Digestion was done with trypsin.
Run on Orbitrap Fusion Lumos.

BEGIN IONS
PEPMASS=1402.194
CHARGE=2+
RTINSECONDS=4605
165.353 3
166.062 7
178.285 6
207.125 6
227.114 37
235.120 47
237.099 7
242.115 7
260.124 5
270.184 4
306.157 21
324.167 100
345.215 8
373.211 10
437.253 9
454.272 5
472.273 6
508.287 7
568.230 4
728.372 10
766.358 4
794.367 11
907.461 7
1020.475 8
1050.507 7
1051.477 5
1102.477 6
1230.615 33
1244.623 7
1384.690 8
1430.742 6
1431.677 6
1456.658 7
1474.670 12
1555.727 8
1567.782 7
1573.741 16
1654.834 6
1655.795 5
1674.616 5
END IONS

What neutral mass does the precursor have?
Computed: 2802.373 Da. Method: (m/z − 1.00728) × 2.

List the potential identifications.
TTGIVFDSGDGVSHTVPIYEGYALPHA
P(correct): 0.99

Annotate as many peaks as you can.
227.114 -> y2+, 324.167 -> y3+, 437.253 -> y4+, 508.287 -> y5+, 728.372 -> y7+, 1020.475 -> y9+, 1230.615 -> y11+, 1430.742 -> y13+, 1567.782 -> y14+, 1654.834 -> y15+, 260.124 -> b3+, 373.211 -> b4+, 472.273 -> b5+, 1474.670 -> b15+, 1573.741 -> b16+, 306.157 -> y3-H2O+, 242.115 -> b3-H2O+, 454.272 -> b5-H2O+, 1456.658 -> b15-H2O+, 1555.727 -> b16-H2O+, 345.215 -> a4+, 207.125 -> internal PH-CO, 235.120 -> internal PH, 270.184 -> internal GIV

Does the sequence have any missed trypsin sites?
No missed sites.

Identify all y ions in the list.
y2, y3, y4, y5, y7, y9, y11, y13, y14 and y15.